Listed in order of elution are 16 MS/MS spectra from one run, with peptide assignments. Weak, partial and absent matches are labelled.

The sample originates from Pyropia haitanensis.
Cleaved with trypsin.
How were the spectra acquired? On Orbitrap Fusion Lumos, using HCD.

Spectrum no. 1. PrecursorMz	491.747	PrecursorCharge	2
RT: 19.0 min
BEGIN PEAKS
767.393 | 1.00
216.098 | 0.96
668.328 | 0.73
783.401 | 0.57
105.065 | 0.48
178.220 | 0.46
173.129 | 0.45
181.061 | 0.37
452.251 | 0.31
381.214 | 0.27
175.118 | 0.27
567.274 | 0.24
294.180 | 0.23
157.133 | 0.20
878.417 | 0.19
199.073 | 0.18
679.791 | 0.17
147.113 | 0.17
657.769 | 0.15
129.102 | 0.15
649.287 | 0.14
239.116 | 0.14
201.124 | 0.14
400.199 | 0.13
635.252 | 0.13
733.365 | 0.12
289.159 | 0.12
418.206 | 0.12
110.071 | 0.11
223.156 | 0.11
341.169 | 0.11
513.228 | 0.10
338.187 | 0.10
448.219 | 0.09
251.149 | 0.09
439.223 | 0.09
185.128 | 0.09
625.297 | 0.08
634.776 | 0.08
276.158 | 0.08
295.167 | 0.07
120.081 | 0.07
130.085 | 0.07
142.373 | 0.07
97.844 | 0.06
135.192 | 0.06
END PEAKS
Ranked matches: {"SQVTDASFK": 0.99}
Molecular formula: C42H67N11O16 | Matched intensity: 53%
What each peak is: F immonium (120.08), y1-H2O (129.10), y1-NH3 (130.09), y1 (147.11), int. VT-CO (173.13), b2-NH3 (199.07), int. VT (201.12), b2 (216.10), y2 (294.18), y3 (381.21), y8-H2O^2+ (439.22), y4 (452.25), b5-H2O (513.23), y5 (567.27), y6 (668.33), y7 (767.39), y8-NH3 (878.42)

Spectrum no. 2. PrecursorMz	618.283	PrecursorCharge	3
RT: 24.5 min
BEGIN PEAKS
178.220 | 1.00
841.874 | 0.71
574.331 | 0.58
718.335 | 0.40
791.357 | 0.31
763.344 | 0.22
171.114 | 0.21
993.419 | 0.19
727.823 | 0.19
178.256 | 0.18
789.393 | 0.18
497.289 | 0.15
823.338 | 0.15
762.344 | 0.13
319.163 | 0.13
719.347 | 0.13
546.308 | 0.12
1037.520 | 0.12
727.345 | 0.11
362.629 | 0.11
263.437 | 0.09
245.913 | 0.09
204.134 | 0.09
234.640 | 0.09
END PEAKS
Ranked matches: {"AVTGAAQDAADAAGDAAEGAK plus a sodium ion in place of a proton (+21.982 Da), site not determined": 0.40}
What each peak is: b2 (171.11), y8 (718.34), y18^2+ (791.36), y19^2+ (841.87), b11 (993.42)

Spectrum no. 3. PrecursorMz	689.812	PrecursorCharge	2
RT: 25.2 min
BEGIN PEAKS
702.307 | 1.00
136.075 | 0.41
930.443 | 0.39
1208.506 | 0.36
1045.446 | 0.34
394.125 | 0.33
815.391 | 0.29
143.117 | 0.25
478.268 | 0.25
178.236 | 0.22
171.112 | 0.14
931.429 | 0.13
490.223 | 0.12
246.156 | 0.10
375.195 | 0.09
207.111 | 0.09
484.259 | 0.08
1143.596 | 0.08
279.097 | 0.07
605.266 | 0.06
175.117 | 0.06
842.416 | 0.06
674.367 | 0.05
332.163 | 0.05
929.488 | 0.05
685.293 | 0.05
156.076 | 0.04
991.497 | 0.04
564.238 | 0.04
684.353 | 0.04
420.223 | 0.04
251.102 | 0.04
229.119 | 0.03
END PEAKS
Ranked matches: {"AVYDDLPN[+0.9840]DEAR": 0.98}
Molecular formula: C58H87N15O24 | Matched intensity: 68%
What each peak is: Y immonium (136.08), a2 (143.12), b2 (171.11), y1 (175.12), int. DL (229.12), y2 (246.16), int. YD-CO (251.10), int. YD (279.10), y3 (375.20), int. YDD (394.13), y4 (490.22), b5 (564.24), y6 (702.31), y7 (815.39), y9 (1045.45), y10 (1208.51)

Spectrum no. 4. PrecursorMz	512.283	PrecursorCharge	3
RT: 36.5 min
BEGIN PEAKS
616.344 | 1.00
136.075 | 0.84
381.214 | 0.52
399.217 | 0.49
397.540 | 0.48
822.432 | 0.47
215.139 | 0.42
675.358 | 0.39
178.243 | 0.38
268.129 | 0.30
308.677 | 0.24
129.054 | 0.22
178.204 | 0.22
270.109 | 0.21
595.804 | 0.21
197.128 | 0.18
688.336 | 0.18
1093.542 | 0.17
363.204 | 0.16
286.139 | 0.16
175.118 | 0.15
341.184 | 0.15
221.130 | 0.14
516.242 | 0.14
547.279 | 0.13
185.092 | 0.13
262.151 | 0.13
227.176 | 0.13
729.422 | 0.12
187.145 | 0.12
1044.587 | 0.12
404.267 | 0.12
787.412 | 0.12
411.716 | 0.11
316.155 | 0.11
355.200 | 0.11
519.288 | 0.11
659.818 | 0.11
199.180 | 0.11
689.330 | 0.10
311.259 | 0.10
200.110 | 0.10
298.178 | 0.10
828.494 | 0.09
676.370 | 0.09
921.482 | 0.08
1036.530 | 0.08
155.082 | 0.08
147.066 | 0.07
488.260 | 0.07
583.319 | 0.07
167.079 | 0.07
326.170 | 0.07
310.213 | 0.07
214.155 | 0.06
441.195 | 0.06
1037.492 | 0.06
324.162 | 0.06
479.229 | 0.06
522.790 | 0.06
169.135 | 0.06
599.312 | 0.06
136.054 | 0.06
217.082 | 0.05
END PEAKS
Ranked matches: {"QITFSEVIPDTKR as its M+1 isotope": 0.99}
Molecular formula: C68H112N18O22 | Matched intensity: 22%
What each peak is: y1 (175.12), a2 (214.16), y5^2+ (308.68), int. VIP (310.21), b3-NH3 (326.17), y3 (404.27), y4 (519.29), y9^2+ (522.79), y5-NH3 (599.31), y5 (616.34), b6-H2O (688.34), y6 (729.42), b7-H2O (787.41), y7 (828.49), y9 (1044.59)

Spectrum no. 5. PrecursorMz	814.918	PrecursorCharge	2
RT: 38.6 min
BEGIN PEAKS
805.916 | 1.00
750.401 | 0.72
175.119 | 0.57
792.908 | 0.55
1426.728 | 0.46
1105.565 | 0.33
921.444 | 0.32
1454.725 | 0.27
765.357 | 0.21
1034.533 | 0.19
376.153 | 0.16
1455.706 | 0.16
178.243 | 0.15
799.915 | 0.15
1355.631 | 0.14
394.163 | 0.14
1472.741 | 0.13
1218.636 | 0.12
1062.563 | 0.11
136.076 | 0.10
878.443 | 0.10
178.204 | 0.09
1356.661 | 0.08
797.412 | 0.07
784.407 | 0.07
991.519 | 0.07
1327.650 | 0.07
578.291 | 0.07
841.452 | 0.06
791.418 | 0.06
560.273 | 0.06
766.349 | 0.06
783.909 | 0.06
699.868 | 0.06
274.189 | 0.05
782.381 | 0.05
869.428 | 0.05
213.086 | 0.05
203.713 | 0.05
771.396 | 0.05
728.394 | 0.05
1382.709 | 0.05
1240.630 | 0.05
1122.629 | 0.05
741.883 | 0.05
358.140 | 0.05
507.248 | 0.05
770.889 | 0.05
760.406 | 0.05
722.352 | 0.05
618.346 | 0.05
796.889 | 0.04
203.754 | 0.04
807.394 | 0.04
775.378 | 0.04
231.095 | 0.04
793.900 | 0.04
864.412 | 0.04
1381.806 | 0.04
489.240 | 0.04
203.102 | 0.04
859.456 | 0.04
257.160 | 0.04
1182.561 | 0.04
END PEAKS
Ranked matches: no reliable match

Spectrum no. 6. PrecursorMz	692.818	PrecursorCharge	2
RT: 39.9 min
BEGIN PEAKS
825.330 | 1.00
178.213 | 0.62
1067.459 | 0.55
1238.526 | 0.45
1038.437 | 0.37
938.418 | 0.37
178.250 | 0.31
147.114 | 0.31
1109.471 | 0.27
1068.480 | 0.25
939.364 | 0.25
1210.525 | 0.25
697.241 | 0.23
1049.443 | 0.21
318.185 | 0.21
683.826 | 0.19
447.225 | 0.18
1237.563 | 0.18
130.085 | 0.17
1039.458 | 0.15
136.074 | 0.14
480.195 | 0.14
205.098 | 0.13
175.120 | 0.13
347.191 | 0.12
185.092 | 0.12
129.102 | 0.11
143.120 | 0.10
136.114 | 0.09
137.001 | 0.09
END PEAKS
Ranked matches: {"FGIEIPDEDAEK with a sodium ion in place of a proton (+21.982 Da); the site is not settled": 0.90}
What each peak is: y1-H2O (129.10), y1-NH3 (130.09), y1 (147.11), b2 (205.10), b3 (318.19), y3 (347.19), b4 (447.23), precursor-H2O^2+ (683.83), y7 (825.33), y8 (938.42), b9 (1038.44), y9-H2O (1049.44), y9 (1067.46), b10 (1109.47), a11 (1210.53), y11 (1237.56), b11 (1238.53)

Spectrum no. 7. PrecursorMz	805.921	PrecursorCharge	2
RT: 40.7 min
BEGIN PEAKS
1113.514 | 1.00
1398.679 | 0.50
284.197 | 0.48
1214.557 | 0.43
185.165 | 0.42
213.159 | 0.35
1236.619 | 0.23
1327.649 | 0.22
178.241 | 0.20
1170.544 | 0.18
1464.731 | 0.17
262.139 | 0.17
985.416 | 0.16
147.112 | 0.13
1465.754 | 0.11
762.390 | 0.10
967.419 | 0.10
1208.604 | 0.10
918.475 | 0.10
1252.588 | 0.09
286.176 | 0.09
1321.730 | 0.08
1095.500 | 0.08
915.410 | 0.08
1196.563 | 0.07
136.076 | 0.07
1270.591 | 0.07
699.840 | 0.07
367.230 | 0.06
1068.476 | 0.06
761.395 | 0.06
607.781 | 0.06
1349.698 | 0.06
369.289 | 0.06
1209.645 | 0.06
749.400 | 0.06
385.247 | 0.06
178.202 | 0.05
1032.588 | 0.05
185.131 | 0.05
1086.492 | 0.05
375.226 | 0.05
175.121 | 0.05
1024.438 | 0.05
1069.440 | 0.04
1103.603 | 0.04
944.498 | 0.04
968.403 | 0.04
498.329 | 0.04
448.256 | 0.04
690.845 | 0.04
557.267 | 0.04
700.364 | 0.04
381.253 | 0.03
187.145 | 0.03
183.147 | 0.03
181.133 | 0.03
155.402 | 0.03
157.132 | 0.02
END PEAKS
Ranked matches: {"LVALTPTPEYELDK + a sodium ion in place of a proton (+21.982 Da) (site open)": 0.90}
What each peak is: Y immonium (136.08), y1 (147.11), int. AL (185.13), a2 (185.17), b2 (213.16), y2 (262.14), b3 (284.20), int. ALT (286.18), y3 (375.23), int. VALT (385.25), b5 (498.33), y9^2+ (557.27), y10^2+ (607.78), y12-H2O^2+ (690.85), y12^2+ (699.84), y7 (915.41), b9 (944.50), y9-H2O (1095.50), y9 (1113.51), y10-H2O (1196.56), y10 (1214.56), b11 (1236.62), y11 (1327.65), b12 (1349.70), y12 (1398.68), b13 (1464.73)

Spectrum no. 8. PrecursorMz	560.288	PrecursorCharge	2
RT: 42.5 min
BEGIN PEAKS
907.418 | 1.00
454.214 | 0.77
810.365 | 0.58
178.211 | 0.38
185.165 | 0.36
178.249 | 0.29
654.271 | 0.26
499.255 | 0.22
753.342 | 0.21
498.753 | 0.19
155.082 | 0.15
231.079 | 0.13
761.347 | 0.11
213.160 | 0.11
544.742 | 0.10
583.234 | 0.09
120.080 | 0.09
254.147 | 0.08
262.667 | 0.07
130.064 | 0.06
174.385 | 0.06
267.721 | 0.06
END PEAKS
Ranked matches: {"VLPGVAALDDQ plus a sodium ion in place of a proton (+21.982 Da), site not determined": 0.90}
What each peak is: int. PG (155.08), a2 (185.17), b2 (213.16), y5 (583.23), y6 (654.27), y7 (753.34), y8 (810.37), y9 (907.42)

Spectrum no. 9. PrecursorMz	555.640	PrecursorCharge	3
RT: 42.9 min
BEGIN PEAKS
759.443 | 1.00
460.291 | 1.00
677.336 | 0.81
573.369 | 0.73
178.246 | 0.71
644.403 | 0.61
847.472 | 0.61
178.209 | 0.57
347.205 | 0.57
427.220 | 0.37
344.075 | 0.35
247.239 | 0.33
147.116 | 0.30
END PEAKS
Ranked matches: {"EPPKNEPLDALLTAR as its M+1 isotope": 0.90}
Molecular formula: C73H122N20O24 | Matched intensity: 59%
What each peak is: y3 (347.21), y4 (460.29), y5 (573.37), y6 (644.40), b6-H2O (677.34), y7 (759.44)

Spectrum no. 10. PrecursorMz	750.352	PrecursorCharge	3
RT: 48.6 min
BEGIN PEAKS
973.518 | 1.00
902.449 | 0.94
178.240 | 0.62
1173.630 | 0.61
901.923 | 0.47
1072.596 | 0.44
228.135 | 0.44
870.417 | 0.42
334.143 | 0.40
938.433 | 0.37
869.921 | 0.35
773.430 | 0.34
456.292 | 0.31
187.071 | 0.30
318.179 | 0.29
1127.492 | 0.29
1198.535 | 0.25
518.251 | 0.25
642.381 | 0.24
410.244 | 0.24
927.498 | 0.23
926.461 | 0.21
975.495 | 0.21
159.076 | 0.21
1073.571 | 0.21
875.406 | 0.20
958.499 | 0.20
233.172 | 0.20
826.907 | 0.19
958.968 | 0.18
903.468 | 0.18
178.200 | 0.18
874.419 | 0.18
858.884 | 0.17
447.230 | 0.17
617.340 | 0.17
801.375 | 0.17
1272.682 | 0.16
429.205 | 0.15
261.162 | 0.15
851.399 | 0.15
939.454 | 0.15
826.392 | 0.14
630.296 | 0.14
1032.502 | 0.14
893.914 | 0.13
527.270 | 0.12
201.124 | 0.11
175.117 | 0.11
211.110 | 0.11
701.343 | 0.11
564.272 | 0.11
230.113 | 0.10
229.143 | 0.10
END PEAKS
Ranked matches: {"GEFLSNTQLDALSSM[+15.9949]VAEGNK and a sodium ion in place of a proton (+21.982 Da), position not fixed by the fragments": 0.90}
What each peak is: a2 (159.08), b2 (187.07), y2 (261.16), y3 (318.18), b3 (334.14), b4-H2O (429.21), b4 (447.23), y5 (518.25), y6 (617.34), b6-H2O (630.30), y15^2+ (801.38), y8 (851.40), y17-CH4SO^2+ (869.92), y17-CH4SO^2+ isotope (870.42), y17^2+ (901.92), y9 (938.43), b10 (1127.49), b11 (1198.54)

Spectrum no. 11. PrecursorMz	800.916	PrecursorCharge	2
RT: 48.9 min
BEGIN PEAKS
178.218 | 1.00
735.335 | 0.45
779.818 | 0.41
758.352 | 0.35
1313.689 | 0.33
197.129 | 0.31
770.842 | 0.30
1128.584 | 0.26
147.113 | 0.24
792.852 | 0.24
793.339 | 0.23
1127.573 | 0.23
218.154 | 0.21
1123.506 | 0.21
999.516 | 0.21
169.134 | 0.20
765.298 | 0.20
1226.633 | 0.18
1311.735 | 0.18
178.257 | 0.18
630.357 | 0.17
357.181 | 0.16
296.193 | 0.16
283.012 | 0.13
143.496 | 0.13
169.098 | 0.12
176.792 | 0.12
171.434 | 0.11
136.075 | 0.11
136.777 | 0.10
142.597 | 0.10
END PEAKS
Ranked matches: {"STVSVELEQQLFAK, carrying a sodium ion in place of a proton (+21.982 Da) at an undetermined site": 0.40}
What each peak is: y1 (147.11), y2 (218.15), b4-H2O (357.18), b10 (1123.51), y9 (1127.57), y9 isotope (1128.58), y10 (1226.63), y11 (1313.69)

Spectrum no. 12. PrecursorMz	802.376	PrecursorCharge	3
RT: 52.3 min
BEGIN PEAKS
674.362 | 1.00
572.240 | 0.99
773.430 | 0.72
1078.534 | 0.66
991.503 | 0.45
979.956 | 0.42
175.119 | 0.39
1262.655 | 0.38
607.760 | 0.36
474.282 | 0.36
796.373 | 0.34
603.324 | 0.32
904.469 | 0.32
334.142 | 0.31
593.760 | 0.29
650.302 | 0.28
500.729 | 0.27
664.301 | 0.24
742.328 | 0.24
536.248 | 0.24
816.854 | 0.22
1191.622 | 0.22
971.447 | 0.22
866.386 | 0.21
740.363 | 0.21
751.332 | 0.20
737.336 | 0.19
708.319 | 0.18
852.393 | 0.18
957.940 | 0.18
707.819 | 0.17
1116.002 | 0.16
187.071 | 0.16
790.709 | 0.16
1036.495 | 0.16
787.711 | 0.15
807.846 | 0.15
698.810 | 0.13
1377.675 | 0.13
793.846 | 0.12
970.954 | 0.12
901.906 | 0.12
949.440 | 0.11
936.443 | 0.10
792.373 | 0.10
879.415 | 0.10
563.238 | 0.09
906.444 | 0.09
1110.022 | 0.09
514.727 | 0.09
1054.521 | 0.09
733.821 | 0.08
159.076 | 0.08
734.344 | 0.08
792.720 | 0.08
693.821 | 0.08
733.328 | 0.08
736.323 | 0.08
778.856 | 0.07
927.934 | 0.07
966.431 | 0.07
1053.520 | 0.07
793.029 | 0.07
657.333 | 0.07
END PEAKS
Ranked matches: {"GEFLSNTQLDALSSMVAEGNKR with a calcium ion in place of two protons (+37.947 Da) (unlocalised)": 0.90}
What each peak is: a2 (159.08), y1 (175.12), b2 (187.07), b3 (334.14), y4 (474.28), y5 (603.32), y6-NH3 (657.33), y6 (674.36), y13^2+ (708.32), y7 (773.43), precursor-H2O^3+ (796.37), y16^2+ (879.42), y8 (904.47), y17-NH3^2+ (927.93), y17^2+ (936.44), y18-H2O^2+ (970.95), y18-NH3^2+ (971.45), y18^2+ (979.96), y9 (991.50), y19^2+ (1036.50), y10 (1078.53), y20^2+ (1110.02), b21^2+ (1116.00), y11 (1191.62), y12 (1262.66)

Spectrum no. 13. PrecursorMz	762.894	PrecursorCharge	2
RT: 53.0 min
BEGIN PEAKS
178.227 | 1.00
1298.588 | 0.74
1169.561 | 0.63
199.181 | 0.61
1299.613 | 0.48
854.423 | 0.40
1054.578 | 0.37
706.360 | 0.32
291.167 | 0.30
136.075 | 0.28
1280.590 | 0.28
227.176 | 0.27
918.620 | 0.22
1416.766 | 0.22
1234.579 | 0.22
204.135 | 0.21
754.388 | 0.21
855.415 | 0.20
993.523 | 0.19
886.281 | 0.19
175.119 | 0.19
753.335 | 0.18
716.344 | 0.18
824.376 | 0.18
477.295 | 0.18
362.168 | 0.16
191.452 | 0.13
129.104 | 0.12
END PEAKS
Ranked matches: {"LLEDSLAEEVLSGK + a sodium ion in place of a proton (+21.982 Da) (site open)": 0.40}
What each peak is: y1-H2O (129.10), a2 (199.18), y2 (204.14), b2 (227.18), y3 (291.17), y13^2+ (706.36), precursor-NH3^2+ (754.39), y8 (854.42), y11 (1169.56), y12-H2O (1280.59)

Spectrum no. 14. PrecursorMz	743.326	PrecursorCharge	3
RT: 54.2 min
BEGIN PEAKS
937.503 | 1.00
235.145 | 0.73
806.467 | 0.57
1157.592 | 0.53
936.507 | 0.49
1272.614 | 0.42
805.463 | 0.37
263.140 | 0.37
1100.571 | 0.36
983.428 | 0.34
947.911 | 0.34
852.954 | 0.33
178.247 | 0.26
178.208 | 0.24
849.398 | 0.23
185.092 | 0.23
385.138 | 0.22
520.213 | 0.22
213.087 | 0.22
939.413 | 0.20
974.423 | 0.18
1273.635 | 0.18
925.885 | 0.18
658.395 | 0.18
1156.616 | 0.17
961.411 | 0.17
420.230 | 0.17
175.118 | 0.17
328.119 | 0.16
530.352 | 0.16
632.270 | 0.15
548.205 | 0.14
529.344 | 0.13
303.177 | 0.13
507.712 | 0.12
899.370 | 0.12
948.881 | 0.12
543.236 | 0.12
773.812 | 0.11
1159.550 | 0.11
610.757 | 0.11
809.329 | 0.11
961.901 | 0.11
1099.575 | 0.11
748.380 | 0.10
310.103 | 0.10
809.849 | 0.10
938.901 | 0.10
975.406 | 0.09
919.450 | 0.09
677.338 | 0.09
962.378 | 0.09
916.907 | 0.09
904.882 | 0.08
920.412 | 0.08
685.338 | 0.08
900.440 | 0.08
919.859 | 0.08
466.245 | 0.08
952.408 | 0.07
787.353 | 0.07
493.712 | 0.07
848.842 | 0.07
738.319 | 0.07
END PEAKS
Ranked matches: {"YVAPTSVEEAYMTAAADAAMK and a calcium ion in place of two protons (+37.947 Da), position not fixed by the fragments": 0.40}
What each peak is: a2 (235.15), b2 (263.14), y4 (420.23), y18^3+ (632.27), y7 (677.34), y8 (748.38), y16^2+ (848.84), y9 (849.40), y17^2+ (899.37), y18-H2O^2+ (938.90), y18^2+ (947.91), y19-H2O^2+ (974.42), y19^2+ (983.43)

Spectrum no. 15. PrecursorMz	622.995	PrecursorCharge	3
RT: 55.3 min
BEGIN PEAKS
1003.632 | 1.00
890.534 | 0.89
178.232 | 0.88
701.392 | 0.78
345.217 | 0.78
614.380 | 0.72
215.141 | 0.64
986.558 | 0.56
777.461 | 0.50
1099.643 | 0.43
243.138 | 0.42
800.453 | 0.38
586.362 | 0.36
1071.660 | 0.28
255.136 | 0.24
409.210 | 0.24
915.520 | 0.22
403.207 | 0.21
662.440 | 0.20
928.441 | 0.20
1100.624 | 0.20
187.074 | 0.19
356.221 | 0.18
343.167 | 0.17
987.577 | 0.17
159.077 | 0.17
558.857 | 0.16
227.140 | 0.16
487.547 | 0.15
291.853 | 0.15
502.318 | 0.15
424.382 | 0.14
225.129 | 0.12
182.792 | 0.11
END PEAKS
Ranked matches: {"LNDFLASASFVDGALPTK as its M+1 isotope": 0.90}
Molecular formula: C85H132N20O27 | Matched intensity: 20%
What each peak is: b3 (343.17), y3 (345.22), y6 (586.36), y7 (701.39), y8 (800.45)

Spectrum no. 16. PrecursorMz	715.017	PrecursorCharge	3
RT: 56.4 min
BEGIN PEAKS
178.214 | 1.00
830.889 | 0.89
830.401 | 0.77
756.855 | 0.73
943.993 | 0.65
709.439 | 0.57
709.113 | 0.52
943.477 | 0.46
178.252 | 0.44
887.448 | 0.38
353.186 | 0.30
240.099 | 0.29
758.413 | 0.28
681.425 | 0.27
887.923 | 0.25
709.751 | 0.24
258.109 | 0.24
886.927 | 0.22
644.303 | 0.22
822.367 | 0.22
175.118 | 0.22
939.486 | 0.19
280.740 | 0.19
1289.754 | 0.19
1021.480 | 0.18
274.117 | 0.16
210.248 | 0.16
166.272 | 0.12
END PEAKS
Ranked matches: {"EQLIFPEIDYDNIDQIR, carrying a sodium ion in place of a proton (+21.982 Da) at an undetermined site": 0.40}
What each peak is: y1 (175.12), b2-H2O (240.10), b2 (258.11), b3-H2O (353.19), y12^2+ (756.86), y6 (758.41), y13^2+ (830.40), y14^2+ (886.93), y15^2+ (943.48)